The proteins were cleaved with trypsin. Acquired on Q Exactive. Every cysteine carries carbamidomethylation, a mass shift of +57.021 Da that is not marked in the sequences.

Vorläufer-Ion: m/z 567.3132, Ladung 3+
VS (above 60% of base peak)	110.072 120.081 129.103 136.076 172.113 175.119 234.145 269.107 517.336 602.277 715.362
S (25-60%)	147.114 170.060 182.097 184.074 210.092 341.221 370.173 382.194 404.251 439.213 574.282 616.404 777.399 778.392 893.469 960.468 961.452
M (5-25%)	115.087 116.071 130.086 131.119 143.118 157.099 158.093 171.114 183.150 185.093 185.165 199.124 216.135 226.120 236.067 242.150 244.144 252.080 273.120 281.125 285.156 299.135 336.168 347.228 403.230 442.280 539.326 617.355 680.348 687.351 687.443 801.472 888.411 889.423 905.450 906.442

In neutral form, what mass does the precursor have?
1698.918 Da, the result of (m/z minus 1.00728) times 3.

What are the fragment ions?
110.072 imm(H)
129.103 y1-H2O+
130.086 y1-NH3+
136.076 imm(Y)
143.118 int. IG-CO
147.114 y1+
157.099 int. PS-CO
171.114 int. IG
185.093 int. PS
216.135 y2-H2O+
234.145 y2+
269.107 b2+
273.120 int. SNA
281.125 int. PSN-H2O
285.156 int. NAV
299.135 int. PSN
341.221 int. AVIG
347.228 y3+
370.173 int. PSNA
382.194 b3+
404.251 y4+
439.213 b4+
517.336 y5+
574.282 a5+
602.277 b5+
616.404 y6+
687.443 y7+
715.362 b6+

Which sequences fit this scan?
MHIGYIPSNAVIGISK (prob. 99%)